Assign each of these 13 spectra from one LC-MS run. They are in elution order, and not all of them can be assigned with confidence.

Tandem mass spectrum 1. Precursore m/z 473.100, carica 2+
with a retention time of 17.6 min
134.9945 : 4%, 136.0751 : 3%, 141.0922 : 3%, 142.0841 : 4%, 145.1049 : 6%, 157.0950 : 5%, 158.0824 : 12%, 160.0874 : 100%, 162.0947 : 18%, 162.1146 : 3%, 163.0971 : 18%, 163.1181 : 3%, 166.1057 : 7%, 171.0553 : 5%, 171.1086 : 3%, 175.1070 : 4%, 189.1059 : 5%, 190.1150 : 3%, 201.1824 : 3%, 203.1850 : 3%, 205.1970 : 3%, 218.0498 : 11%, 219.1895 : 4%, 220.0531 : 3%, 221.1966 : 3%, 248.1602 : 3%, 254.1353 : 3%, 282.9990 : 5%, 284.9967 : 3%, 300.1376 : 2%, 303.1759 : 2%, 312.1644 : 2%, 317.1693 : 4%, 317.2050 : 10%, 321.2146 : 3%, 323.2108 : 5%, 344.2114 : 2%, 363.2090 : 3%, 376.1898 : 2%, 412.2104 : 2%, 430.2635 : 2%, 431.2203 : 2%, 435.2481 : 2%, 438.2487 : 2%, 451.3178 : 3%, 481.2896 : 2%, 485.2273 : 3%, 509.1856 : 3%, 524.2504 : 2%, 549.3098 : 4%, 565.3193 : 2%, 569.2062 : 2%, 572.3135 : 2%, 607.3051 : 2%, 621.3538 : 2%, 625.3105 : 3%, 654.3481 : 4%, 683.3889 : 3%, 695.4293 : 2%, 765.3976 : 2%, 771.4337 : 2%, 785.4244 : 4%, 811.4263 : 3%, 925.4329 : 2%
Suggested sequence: unidentified

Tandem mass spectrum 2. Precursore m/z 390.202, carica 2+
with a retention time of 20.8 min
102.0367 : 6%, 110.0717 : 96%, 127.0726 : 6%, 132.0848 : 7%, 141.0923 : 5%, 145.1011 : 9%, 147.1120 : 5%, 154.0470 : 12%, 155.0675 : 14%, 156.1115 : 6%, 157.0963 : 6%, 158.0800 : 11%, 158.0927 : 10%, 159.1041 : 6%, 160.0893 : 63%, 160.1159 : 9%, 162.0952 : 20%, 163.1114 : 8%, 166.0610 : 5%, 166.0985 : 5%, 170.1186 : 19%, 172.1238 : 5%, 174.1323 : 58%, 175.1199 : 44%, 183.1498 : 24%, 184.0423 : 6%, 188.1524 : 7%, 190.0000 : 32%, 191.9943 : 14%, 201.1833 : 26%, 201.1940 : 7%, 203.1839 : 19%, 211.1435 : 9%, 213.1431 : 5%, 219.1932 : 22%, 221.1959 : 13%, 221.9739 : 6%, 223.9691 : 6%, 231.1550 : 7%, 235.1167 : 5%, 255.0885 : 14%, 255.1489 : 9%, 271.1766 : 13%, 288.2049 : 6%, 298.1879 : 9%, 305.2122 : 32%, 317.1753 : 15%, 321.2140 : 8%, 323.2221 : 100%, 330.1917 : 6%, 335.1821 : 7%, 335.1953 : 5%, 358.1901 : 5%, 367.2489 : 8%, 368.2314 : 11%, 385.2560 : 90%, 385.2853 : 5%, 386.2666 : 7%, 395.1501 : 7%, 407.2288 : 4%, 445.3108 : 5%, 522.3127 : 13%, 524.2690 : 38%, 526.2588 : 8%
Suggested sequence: no confident match

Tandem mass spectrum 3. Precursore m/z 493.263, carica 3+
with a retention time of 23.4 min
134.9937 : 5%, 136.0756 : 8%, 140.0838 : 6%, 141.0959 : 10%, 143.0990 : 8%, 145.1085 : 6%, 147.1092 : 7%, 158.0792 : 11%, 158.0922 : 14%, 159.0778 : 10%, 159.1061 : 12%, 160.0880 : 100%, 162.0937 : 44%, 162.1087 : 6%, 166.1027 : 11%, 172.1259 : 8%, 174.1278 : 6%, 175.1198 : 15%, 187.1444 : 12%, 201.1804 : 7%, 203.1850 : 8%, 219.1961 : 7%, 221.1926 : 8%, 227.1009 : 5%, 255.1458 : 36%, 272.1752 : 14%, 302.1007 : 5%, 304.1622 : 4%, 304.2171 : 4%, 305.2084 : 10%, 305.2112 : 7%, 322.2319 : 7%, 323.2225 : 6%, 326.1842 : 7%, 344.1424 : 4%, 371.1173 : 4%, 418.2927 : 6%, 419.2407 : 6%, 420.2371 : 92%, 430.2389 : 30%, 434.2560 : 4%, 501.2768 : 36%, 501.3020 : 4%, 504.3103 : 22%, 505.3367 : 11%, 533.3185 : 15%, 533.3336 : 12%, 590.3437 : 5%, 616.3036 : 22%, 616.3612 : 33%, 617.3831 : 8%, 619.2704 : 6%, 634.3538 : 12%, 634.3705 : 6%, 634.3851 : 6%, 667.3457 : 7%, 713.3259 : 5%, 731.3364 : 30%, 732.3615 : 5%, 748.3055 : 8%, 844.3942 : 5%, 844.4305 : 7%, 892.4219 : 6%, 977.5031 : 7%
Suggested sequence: [+304.2054]-VETLDQESPR (prob. 90%)
Ion assignments: 175.1198 is y(1) +R, 272.1752 is y(2) +P, 616.3036 is y(5) +QES, 731.3364 is y(6) +D, 844.4305 is y(7) +L, 533.3185 is b(2) +[+304.2054]-VE, 634.3705 is b(3) +T, 158.0922 is y(1)-17, 255.1458 is y(2)-17, 713.3259 is y(6)-18, 616.3612 is b(3)-18, 505.3367 is a(2)

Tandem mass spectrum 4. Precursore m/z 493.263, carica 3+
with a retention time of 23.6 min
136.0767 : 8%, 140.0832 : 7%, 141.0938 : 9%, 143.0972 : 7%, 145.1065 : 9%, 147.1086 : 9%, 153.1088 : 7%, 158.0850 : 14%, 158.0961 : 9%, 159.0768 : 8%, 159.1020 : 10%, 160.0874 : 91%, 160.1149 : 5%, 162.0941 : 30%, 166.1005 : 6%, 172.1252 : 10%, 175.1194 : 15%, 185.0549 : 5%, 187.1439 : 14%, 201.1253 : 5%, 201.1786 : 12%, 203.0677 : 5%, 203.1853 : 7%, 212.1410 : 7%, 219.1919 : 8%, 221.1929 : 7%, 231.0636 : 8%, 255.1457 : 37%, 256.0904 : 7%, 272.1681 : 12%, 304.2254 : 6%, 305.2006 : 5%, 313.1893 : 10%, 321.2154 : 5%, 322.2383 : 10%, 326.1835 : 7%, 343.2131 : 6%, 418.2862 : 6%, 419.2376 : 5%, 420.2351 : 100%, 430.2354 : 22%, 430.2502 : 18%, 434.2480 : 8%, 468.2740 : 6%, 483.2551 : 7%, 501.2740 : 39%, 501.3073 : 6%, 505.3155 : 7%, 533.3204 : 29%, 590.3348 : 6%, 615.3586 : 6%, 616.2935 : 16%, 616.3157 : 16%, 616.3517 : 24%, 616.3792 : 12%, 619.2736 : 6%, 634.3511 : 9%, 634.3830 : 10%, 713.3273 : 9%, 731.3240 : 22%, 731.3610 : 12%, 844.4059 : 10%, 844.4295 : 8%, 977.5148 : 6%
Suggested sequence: [+304.2054]-VETLDQESPR (prob. 75%)
Ion assignments: 175.1194 is y(1) +R, 272.1681 is y(2) +P, 616.3157 is y(5) +QES, 731.3240 is y(6) +D, 844.4059 is y(7) +L, 533.3204 is b(2) +[+304.2054]-VE, 634.3830 is b(3) +T, 255.1457 is y(2)-17, 713.3273 is y(6)-18, 616.3517 is b(3)-18

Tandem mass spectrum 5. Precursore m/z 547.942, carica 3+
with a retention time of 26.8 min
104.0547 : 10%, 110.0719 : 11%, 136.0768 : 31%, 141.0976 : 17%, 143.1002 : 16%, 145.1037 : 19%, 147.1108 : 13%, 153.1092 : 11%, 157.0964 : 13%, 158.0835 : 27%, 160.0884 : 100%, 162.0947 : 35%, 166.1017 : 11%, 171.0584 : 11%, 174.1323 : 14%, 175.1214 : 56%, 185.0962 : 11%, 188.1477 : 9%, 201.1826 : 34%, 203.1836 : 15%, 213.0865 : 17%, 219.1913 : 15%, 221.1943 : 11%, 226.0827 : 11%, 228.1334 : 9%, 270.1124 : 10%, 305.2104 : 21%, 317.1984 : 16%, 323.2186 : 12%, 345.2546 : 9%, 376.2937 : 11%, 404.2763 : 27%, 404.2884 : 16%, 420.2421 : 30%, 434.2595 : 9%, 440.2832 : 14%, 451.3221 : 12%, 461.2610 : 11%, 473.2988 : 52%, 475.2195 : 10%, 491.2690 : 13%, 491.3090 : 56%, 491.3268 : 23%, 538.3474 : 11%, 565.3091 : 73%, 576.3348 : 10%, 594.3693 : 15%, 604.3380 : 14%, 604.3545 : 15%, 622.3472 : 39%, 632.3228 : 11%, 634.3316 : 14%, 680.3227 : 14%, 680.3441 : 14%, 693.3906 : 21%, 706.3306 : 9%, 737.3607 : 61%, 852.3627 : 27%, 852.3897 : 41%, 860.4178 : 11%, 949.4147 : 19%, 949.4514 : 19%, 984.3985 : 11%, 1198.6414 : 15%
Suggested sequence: unknown

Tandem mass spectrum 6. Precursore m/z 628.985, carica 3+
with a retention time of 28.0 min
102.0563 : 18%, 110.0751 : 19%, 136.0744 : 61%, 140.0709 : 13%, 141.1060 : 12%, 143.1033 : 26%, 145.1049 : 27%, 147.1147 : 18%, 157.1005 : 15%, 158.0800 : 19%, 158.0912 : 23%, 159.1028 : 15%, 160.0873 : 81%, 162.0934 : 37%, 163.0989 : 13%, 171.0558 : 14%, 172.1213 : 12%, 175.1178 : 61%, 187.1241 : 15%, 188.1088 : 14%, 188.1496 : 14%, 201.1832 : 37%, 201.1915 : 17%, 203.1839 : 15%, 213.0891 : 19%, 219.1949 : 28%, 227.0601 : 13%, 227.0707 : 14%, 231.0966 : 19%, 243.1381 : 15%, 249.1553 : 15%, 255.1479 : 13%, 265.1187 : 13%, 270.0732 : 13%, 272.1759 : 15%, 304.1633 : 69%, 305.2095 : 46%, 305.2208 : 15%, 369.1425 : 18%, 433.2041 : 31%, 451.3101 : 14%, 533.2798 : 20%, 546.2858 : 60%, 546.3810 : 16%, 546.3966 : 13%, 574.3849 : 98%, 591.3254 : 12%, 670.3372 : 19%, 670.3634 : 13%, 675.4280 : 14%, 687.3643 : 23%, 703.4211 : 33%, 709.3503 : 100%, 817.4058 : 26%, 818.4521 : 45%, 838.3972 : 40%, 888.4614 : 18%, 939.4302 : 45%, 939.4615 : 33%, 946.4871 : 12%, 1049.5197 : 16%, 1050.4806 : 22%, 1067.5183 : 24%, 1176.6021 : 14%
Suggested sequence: [+304.2054]-NMRQGEATFIEER (prob. 25%)
Ion assignments: 175.1178 is y(1) +R, 304.1633 is y(2) +E, 433.2041 is y(3) +E, 546.2858 is y(4) +I, 670.3372 is b(9)^2, 158.0912 is y(1)-17, 305.2095 is tag ion

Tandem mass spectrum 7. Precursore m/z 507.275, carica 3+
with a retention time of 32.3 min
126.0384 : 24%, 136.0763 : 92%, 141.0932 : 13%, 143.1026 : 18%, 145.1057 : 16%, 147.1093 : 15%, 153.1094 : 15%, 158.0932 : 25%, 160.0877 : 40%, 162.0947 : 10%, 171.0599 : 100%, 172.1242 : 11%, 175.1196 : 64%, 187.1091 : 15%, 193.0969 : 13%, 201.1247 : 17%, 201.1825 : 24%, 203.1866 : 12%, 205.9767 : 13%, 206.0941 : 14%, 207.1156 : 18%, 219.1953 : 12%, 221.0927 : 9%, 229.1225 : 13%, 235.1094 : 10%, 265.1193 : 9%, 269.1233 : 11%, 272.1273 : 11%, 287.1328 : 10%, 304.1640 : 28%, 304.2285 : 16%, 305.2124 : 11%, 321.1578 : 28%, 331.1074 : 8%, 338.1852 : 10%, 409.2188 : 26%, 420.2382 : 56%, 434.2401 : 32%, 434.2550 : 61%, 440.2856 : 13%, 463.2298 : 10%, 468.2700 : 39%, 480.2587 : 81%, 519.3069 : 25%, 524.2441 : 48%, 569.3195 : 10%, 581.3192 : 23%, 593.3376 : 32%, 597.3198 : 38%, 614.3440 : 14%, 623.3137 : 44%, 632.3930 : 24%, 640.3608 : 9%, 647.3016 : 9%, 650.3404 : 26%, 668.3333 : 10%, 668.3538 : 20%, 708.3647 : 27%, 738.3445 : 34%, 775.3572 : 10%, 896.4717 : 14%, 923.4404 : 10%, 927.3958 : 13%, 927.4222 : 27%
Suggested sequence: [+304.2054]-DVLLQVEDER (prob. 70%)
Ion assignments: 175.1196 is y(1) +R, 304.1640 is y(2) +E, 647.3016 is y(5) +VED, 775.3572 is y(6) +Q, 420.2382 is b(1) +[+304.2054]-D, 519.3069 is b(2) +V, 632.3930 is b(3) +L, 158.0932 is y(1)-17, 287.1328 is y(2)-17, 305.2124 is tag ion
Probably mixed in: [+304.2054]-EFSIDVGYER/3 at m/z 506.93, with 524.2441 is y(4), 623.3137 is y(5), 668.3538 is b(3), 738.3445 is y(6), 896.4717 is b(5)

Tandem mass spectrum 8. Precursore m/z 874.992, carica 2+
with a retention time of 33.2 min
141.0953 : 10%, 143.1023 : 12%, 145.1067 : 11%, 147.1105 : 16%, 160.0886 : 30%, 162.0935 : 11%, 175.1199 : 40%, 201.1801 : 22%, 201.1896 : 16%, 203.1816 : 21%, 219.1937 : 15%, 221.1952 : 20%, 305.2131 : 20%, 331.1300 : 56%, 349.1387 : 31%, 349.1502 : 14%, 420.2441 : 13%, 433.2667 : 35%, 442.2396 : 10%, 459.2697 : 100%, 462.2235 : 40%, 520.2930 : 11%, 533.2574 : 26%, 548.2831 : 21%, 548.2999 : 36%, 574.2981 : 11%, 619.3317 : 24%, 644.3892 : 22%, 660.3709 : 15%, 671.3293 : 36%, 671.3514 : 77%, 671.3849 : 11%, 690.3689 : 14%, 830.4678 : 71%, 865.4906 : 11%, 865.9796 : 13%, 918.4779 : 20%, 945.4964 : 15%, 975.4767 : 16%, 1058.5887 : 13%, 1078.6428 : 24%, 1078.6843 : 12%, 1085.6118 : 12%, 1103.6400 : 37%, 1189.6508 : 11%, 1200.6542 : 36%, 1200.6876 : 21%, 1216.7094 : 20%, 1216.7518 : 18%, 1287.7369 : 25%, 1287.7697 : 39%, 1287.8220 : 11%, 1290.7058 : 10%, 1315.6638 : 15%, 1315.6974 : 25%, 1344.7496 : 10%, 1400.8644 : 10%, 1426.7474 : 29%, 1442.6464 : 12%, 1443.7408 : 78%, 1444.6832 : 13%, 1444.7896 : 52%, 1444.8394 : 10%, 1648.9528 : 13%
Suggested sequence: no peptide assigned

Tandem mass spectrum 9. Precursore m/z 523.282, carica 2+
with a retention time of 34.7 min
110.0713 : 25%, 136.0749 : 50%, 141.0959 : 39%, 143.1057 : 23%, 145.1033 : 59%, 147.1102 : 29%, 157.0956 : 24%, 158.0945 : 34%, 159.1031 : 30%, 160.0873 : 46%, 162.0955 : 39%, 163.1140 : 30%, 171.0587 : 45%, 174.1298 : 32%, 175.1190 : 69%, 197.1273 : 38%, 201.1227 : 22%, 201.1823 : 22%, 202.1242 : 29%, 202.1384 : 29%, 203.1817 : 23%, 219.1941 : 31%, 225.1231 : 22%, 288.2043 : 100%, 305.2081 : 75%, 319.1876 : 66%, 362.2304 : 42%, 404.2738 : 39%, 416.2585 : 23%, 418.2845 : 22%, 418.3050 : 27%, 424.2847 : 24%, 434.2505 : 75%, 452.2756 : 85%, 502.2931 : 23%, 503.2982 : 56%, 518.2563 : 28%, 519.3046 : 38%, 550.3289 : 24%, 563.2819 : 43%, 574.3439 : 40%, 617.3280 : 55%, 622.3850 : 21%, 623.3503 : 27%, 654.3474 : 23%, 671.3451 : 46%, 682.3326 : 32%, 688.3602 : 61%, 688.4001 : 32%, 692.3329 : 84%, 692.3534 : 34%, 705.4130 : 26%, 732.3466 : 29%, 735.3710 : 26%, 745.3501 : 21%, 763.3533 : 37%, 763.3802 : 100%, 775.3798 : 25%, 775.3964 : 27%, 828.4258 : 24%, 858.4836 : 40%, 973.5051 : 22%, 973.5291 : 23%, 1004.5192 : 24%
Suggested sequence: not identified

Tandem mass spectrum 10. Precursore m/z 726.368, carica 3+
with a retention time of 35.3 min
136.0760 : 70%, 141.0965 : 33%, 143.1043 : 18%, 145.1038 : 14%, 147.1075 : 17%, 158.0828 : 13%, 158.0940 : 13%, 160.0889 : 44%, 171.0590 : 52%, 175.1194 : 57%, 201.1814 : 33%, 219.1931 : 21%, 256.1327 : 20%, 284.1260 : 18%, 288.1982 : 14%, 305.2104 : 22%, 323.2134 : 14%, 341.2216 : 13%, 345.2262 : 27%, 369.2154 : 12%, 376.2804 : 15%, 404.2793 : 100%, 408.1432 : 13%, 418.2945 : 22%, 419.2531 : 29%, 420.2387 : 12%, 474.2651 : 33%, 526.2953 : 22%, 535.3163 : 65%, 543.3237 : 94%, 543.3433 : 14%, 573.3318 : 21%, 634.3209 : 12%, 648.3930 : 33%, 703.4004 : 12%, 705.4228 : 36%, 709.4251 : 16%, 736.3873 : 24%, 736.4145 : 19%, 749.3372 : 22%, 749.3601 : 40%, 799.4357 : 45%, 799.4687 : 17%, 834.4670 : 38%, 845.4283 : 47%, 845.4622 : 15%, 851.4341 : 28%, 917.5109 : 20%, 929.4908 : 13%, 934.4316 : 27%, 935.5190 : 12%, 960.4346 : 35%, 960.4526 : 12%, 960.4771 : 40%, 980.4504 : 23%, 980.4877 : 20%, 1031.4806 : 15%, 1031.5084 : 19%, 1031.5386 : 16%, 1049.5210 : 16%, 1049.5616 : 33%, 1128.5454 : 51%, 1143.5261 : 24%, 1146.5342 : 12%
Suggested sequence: unassigned

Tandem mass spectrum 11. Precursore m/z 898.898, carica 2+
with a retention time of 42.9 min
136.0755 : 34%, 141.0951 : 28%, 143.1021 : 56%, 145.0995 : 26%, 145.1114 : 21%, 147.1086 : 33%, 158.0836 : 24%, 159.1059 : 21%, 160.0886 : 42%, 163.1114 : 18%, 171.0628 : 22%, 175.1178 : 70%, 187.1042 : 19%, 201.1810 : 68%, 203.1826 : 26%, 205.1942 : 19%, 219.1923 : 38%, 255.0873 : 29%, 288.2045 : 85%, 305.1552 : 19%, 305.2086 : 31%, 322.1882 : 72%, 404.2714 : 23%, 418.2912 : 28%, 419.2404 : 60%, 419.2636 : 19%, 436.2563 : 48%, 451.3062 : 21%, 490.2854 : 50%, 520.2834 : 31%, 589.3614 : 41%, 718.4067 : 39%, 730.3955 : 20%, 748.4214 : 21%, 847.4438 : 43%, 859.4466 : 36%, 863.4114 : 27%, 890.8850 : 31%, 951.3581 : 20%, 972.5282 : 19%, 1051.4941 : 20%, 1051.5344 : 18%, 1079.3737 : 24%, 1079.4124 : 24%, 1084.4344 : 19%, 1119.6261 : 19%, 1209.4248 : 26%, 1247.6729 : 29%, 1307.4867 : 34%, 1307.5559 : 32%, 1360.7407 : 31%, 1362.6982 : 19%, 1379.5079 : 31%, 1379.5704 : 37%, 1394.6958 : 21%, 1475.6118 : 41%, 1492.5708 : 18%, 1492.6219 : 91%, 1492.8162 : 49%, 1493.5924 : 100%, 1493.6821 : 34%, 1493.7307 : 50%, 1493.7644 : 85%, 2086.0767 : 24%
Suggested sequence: not identified

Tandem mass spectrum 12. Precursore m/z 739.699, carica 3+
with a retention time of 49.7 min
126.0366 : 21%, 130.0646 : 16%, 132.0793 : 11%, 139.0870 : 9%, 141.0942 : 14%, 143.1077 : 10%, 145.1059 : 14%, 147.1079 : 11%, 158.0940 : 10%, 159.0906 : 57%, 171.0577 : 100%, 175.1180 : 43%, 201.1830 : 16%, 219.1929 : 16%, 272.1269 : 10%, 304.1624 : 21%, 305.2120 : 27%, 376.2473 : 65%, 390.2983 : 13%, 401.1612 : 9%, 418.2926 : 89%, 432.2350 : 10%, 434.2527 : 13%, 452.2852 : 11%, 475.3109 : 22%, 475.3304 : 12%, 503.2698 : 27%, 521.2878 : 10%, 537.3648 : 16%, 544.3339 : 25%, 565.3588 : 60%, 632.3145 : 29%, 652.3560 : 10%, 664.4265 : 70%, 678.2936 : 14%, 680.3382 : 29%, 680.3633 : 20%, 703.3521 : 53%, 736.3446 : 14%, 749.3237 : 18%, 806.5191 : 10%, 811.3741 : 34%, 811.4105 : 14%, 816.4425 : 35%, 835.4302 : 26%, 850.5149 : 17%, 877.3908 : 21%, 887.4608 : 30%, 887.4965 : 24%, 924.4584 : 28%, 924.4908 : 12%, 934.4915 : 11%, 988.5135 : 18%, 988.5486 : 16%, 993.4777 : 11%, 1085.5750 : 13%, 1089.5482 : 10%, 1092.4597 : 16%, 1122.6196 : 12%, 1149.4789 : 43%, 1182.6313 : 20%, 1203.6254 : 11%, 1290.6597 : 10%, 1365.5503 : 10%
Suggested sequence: no confident match

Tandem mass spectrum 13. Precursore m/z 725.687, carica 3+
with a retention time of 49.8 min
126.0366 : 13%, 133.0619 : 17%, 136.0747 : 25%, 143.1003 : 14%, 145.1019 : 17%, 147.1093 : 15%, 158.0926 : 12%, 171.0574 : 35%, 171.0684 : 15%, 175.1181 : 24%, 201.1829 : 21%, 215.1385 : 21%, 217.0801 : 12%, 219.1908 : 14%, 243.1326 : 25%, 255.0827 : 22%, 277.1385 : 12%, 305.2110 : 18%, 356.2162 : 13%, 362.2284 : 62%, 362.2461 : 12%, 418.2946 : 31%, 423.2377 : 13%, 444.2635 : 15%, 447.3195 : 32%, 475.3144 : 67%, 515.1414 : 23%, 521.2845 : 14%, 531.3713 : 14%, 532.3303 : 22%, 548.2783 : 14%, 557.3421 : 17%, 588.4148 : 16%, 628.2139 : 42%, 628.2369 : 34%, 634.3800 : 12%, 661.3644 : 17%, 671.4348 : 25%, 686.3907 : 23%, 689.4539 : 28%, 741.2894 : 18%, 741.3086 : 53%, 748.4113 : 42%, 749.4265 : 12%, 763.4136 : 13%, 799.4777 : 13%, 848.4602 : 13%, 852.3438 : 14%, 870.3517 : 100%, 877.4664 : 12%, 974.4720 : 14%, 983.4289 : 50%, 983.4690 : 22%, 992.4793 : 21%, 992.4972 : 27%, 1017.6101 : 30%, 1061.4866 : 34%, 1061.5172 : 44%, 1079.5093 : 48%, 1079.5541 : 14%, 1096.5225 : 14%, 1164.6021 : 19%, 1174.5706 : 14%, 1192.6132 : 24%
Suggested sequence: no confident match

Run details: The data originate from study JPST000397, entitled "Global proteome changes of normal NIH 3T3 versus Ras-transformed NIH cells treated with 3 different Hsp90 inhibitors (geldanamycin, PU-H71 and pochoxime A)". Source species: Mus musculus. Experimental condition: material: cultured fibroblast cells; time: 24 h treatment; medium: DMEM with 10% fetal bovine serum; mixed in run: normal NIH-3T3 and Ras-transformed NIH-3T3 cells treated with vehicle (DMSO), geldanamycin, PU-H71 or pochoxime A. Digest: trypsin. Mass spectrometer: TripleTOF 5600.